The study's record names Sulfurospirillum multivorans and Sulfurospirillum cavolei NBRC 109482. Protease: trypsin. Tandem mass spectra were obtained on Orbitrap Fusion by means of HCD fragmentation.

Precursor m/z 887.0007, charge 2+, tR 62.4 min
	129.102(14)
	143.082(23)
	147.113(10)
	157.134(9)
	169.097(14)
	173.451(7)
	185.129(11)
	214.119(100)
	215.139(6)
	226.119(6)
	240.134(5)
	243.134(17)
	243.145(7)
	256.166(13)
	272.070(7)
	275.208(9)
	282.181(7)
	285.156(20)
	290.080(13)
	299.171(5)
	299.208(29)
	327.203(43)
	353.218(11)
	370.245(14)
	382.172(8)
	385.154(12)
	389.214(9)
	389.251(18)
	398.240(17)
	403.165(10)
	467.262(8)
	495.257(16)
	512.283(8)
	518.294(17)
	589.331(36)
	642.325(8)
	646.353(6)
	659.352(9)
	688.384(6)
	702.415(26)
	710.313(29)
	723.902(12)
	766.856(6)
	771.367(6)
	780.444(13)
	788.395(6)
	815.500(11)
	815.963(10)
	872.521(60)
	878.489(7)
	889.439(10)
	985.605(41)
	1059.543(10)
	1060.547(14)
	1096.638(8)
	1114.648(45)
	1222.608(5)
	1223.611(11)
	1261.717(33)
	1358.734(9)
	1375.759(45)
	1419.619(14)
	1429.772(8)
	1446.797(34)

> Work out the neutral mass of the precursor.
Mass (neutral) 1771.987 Da, computed as (m/z − 1.00728) × 2.

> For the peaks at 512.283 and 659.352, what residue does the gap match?
The gap is 147.069, which matches phenylalanine (F), residue mass 147.068.

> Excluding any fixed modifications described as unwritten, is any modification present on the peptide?
No modification to report.

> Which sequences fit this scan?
{"AAALANFELGLLAENKK": "near certain"}

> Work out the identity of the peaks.
129.102 = y1-H2O, 143.082 = b2, 147.113 = y1, 157.134 = int(AL-CO), 185.129 = int(AL), 214.119 = b3, 215.139 = int(EL-CO), 243.134 = int(EL), 243.145 = int(NK), 256.166 = int(AAL), 275.208 = y2, 299.171 = int(LAN), 299.208 = a4, 327.203 = b4, 370.245 = a5, 389.251 = y3, 398.240 = b5, 495.257 = b6-NH3, 512.283 = b6, 518.294 = y4, 589.331 = y5, 642.325 = b7-NH3, 659.352 = b7, 688.384 = y12²⁺, 702.415 = y6, 723.902 = y13²⁺, 771.367 = b8-NH3, 780.444 = y14²⁺, 788.395 = b8, 815.500 = y7, 815.963 = y15²⁺, 872.521 = y8, 878.489 = parent-NH3²⁺, 985.605 = y9, 1096.638 = y10-H2O, 1114.648 = y10, 1261.717 = y11, 1358.734 = y12-NH3, 1375.759 = y12, 1429.772 = y13-NH3, 1446.797 = y13